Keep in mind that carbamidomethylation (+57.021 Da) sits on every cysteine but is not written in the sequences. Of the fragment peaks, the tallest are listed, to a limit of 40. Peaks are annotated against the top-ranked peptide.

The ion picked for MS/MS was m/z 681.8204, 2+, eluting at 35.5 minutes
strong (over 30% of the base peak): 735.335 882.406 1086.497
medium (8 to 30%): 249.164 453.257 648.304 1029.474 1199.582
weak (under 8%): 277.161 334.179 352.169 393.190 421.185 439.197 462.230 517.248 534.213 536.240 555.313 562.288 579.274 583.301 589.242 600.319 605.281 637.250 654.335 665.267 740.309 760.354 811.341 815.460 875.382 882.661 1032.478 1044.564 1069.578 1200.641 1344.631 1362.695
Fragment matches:
* 648.304 = y(5)
* 735.335 = y(6)
* 882.406 = y(7)
* 1029.474 = y(8)
* 1086.497 = y(9)
* 1199.582 = y(10)
* 334.179 = b(3)
* 249.164 = a(2)
* 352.169 = int GFF
Proposed sequence: YLGFFSWDEAK (almost certain, 99%)
Theoretical neutral mass: 1361.6292 Da; Precursor mass error: -2.2 ppm; Bonds covered: 6 of 10; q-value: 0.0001; Measured neutral mass: 1361.626 Da

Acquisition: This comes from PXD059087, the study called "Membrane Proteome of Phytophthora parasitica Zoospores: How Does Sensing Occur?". Sampled organism(s): Phytophthora nicotianae. Digestion: trypsin. Acquisition instrument: timsTOF Pro.